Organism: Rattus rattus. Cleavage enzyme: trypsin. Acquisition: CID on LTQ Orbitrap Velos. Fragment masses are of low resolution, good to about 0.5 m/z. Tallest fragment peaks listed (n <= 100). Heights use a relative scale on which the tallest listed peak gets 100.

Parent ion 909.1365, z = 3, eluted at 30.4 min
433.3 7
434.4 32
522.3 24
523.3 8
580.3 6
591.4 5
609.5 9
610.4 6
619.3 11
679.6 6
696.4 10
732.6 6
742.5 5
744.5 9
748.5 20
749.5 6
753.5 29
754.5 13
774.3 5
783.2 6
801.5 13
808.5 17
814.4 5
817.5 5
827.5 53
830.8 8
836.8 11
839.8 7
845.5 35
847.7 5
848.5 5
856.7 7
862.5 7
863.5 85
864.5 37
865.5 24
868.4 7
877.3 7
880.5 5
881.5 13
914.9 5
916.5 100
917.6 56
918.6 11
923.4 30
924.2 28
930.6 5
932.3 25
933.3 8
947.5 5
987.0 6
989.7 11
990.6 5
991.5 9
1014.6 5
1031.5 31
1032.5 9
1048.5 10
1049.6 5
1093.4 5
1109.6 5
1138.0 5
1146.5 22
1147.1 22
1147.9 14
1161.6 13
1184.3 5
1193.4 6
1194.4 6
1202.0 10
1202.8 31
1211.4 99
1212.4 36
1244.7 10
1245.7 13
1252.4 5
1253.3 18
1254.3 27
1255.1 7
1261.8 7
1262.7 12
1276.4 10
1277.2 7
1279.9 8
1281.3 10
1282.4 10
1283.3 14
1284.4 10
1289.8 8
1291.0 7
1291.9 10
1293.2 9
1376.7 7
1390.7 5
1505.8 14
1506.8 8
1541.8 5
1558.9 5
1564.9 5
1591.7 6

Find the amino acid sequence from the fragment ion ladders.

Since the precursor at m/z 909.1365 has charge 3+, its neutral mass is 2724.388 Da.

The y-ion series, read from the C-terminus, with a start of 19.018 (water plus a proton):
y(n) 609.5: +590.5 = a gap that this step does not resolve
y(n) 696.4: +86.9 = S
y(n) 753.5: +57.1 = G
y(n) 916.5: +163.0 = Y
y(n) 1031.5: +115.0 = D
y(n) 1564.9: +533.4 = perhaps K(+304.21) + T (order unknown)
The last y ion falls 1160.5 short of MH+, which corresponds to a gap that this step does not resolve

b series, N-terminal residue first, counted from a proton (1.007):
b1 434.4: +433.4 = E with the terminal +304.21
b3 619.3: +184.9 = perhaps A + N, or G + Q (order unknown)
b4 748.5: +129.2 = E
b5 863.5: +115.0 = D
b6 991.5: +128.0 = Q
b7 1048.5: +57.0 = G
b8 1161.6: +113.1 = L/I
b9 1262.7: +101.1 = T

b 1262.7 plus y 1031.5 differs from the neutral mass plus two protons by 432.2 = K(+304.21)

Partial sequence: [+304.2054]-E[184.9]EDQGLTK[+304.2054]DYGS[590.5]. Each L may be isoleucine.

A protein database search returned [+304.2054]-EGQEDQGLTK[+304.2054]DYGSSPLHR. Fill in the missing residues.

GQ accounts for the 184.9 gap (calc. 185.080).
SPLHR accounts for the 590.5 gap (calc. 590.329).
The peptide's calculated mass is 2724.393 Da.

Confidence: 99%
Peak assignments:
916.5,y8
863.5,b5
917.6,y8 M+1
864.5,b5 M+1
434.4,b1
1031.5,y9
753.5,y7
932.3,y14^2
1146.5,y18^2
748.5,b4
754.5,y7 M+1
1161.6,b8
1262.7,b9
989.7,y15^2
619.3,b3
696.4,y6
1276.4,b18^2
1244.7,b9-18
1048.5,b7
1032.5,y9 M+1
609.5,y5
991.5,b6
783.2,y11^2
749.5,b4 M+1
732.6,y10^2
987.0,b12^2
1564.9,y11
1014.6,y9-17
1049.6,b7 M+1